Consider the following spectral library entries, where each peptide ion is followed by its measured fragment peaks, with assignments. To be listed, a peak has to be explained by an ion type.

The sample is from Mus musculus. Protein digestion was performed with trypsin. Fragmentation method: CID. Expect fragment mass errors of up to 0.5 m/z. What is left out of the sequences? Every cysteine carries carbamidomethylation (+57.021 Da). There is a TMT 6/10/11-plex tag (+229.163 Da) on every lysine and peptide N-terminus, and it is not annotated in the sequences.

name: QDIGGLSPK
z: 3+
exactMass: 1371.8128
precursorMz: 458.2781
productMz: [237.21,280.81,376.21,407.37,450.87,452.29,473.23,474.21,560.28,700.20,813.36,814.32]
ab: [25,16,4,21,100,58,46,5,8,3,6,2]
annotation: ["y2(2+) or b2(2+)","y3(2+)","y1","b6(2+)","y7(2+) or b7(2+)","prec-H2O(3+)","y2","y2 iso1","y3","b5","b6","b6 iso1"]
Probability: 99%

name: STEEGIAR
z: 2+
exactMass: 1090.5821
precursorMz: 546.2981
productMz: [175.12,416.29,527.26,537.44,676.26,733.25,846.28,917.37,918.41]
ab: [10,29,6,100,20,12,15,32,10]
annotation: ["y1","y4","y5-H2O","prec-H2O(2+)","b4","b5","b6","b7","b7 iso1"]
Probability: 95%

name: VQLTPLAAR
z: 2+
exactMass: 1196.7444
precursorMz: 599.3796
productMz: [301.18,329.14,457.15,527.17,570.17,590.44,628.11,653.18,671.30,741.27,852.30,869.38,952.49,1023.38]
ab: [18,36,26,22,23,55,23,9,61,28,7,100,33,36]
annotation: ["a1","b1","b2","y5","b3","prec-H2O(2+)","y6","b4-H2O","b4","y7","y8-NH3","y8","b7","b8"]
Probability: 99%

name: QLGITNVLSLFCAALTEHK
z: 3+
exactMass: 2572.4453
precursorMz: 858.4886
productMz: [376.30,513.23,514.24,578.17,579.58,626.02,634.94,641.25,642.20,643.24,653.50,708.70,742.42,743.30,744.28,824.00,852.70,927.38,928.42,955.42,966.73,998.42,1052.06,1068.41,1069.59,1100.05,1109.10,1158.40,1159.45,1305.58]
ab: [36,70,17,14,13,97,14,27,50,13,16,54,18,100,31,16,42,28,14,34,18,19,14,32,20,60,16,25,16,18]
annotation: ["y1","y2","y2 iso1","b9(2+)","y8(2+)","b10-H2O(2+)","b10(2+)","b4","y3","y3 iso1","y9(2+)","b11(2+)","b5","y4","y4 iso1","b13(2+)","prec-H2O(3+)","y6","y6 iso1","b7","b16(2+) or y15(2+)","y7","y17(2+)","b8","b8 iso1","b18(2+)","y18(2+)","y8","y8 iso1","y9"]
Probability: 99%

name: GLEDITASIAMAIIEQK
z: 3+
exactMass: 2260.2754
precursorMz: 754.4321
productMz: [376.28,504.23,505.27,556.35,601.13,633.20,634.19,666.44,702.04,728.37,746.51,748.43,758.82,809.33,815.25,859.32,879.80,930.37]
ab: [24,31,9,10,32,29,6,31,100,5,15,26,46,5,98,8,34,5]
annotation: ["y1","y2","y2 iso1","b9-H2O(2+)","b10(2+)","y3","y3 iso1","b11(2+)","b12(2+)","y4-H2O","y4","prec-H2O(3+)","b13(2+)","y13(2+)","b14(2+)","y5","b15(2+)","y6"]
Probability: 99%